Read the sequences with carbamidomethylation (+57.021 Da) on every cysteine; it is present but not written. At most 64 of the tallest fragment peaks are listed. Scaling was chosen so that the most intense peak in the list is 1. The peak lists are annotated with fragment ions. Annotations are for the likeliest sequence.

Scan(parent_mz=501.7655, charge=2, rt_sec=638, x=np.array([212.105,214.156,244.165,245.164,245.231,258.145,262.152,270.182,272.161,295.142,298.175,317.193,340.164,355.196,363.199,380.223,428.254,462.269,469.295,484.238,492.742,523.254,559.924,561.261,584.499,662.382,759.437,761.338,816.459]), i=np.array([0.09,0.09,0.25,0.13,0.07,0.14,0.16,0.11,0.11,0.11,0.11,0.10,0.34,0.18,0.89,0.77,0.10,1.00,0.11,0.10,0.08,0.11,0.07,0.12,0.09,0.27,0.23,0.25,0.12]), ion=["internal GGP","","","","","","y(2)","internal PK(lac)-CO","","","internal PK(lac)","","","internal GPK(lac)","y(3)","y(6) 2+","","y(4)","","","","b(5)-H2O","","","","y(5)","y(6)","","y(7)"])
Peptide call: EGGPK(lac)VTSR 75%; something unlisted 25%
Precursor neutral mass: 1001.516 Da

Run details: Organism: Homo sapiens. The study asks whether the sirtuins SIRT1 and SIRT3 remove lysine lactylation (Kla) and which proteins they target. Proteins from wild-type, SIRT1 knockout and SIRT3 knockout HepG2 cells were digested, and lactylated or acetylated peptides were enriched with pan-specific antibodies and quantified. Proteins were digested with trypsin. Instrument and fragmentation method: Q Exactive HF, HCD.